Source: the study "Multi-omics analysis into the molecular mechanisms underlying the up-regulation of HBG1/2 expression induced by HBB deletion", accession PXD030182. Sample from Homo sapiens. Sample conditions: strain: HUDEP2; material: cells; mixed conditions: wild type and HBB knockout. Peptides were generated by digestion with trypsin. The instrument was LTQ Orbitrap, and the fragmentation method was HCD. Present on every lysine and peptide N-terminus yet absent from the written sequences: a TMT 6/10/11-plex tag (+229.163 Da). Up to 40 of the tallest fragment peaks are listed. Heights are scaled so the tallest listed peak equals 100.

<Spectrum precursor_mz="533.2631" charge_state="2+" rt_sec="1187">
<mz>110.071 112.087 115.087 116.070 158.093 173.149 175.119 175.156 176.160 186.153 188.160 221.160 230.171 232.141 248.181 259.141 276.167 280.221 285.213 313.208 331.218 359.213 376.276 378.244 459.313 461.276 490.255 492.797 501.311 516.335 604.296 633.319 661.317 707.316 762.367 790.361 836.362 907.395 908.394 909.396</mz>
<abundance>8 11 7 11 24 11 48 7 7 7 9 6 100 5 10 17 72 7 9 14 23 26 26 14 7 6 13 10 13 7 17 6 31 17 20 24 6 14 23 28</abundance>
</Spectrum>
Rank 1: EMNGETR 0.99
Molecular formula: C39[13C]4H73N12[15N]O16S
Theoretical neutral mass: 1064.5123 Da
Precursor error: -0.7 ppm
Matched intensity: 62%
Protein: Nucleolar RNA helicase 2 (DDX21, Q9NR30)
Position in protein: 138-144
Taxon: Homo sapiens
Precursor neutral mass: 1064.512 Da
Marked peaks:
m/z 112.087: immonium R-17
m/z 158.093: y1-17
m/z 175.119: y1
m/z 230.171: intact tag
m/z 259.141: y2-17
m/z 276.167: y2
m/z 331.218: a1
m/z 359.213: b1
m/z 490.255: b2
m/z 604.296: b3
m/z 633.319: a4
m/z 661.317: b4
m/z 707.316: y6
m/z 762.367: a5
m/z 790.361: b5